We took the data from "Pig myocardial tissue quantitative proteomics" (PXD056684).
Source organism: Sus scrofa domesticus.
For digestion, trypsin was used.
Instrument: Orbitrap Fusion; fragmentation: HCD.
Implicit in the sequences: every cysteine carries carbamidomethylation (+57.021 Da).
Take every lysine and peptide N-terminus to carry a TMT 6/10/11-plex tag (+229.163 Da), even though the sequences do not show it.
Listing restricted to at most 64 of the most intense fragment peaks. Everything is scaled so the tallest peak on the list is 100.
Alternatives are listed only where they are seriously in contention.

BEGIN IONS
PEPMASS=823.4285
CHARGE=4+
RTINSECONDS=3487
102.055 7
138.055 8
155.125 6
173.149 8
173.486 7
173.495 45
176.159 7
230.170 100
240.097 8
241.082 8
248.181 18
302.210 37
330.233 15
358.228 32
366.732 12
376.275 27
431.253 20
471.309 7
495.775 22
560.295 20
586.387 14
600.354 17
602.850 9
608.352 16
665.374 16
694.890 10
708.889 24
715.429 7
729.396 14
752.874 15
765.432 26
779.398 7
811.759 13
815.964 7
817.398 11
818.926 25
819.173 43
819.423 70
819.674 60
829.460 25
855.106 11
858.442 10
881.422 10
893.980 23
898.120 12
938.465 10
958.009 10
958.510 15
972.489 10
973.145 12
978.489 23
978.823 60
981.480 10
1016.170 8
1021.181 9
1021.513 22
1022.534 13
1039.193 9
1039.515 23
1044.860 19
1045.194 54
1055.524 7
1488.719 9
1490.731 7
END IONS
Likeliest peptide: QLEEEKNSLQEQQEEEEEARK
Assignment confidence: firm, 99%
Mods: only the fixed ones | Chemical formula: C129[13C]12H231N34[15N]3O52 | Theoretical neutral mass: 3289.6882 Da | Precursor mass error: -1.0 ppm | Explained intensity: 70% | Bond coverage: 18 of 20 | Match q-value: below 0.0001 | Order not fixed by the main ion series: Q13-E14, A19-R20
Labelled peaks: 102.06 -> imm E; 230.17 -> intact tag; 302.21 -> y3(2+); 330.23 -> a1; 358.23 -> b1; 366.73 -> y4(2+); 376.28 -> y1; 431.25 -> y5(2+); 471.31 -> b2; 495.78 -> y6(2+); 560.30 -> y7(2+); 586.39 -> y3-NH3; 600.35 -> b3; 608.35 -> b6(2+); 665.37 -> b7(2+); 708.89 -> b8(2+); 715.43 -> y4-NH3; 729.40 -> b4; 752.87 -> y10(2+); 765.43 -> b9(2+); 811.76 -> y16(3+); 817.40 -> y11(2+); 818.93 -> precursor-H2O(4+); 819.17 -> precursor-NH3(4+); 819.42 -> precursor-NH3(4+) isotope; 819.67 -> precursor-NH3(4+) 2nd isotope; 829.46 -> b10(2+); 858.44 -> b5; 881.42 -> y12(2+); 893.98 -> b11(2+); 958.01 -> b12(2+); 958.51 -> b12(2+) isotope; 972.49 -> b20(3+); 978.49 -> y20(3+); 978.82 -> y20(3+) isotope; 981.48 -> y14(2+)